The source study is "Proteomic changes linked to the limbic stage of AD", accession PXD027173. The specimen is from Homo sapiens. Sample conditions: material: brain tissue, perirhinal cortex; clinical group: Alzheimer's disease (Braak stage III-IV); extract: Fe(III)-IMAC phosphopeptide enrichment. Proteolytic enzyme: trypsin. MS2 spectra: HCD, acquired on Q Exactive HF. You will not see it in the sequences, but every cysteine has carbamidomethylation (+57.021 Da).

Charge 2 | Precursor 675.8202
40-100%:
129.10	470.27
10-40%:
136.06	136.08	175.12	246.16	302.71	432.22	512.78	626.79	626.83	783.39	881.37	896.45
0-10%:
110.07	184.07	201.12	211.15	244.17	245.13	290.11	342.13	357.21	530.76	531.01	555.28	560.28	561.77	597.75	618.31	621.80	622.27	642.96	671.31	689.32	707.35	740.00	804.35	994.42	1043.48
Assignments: 175.12 (y1); 470.27 (y4); 994.42 (y8); 561.77 (y9(2+)); 618.31 (y10(2+)); 357.21 (b3); 881.37 (b7); 896.45 (y8-98); 512.78 (y9-98(2+)); 783.39 (b7-98); 201.12 (a2); 626.83 (parent-98(2+)); 342.13 (int. EDP)
ID: DLKS(+79.97)LEDPPTR
Confidence: 0.98
Modifications: phosphorylation on S4 | Molecular formula: C54H92N15O23P | Calculated monoisotopic mass: 1349.6228 Da | Error: +2.2 ppm | Intensity explained: 48% | Cleavages seen: 5 of 10 | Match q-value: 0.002 | From protein: Leucine zipper protein 1 (LUZP1, Q86V48) | Protein's organism: Homo sapiens | Precursor neutral mass: 1349.626 Da | Residues whose order the peaks leave open: S4-D7, P8-T10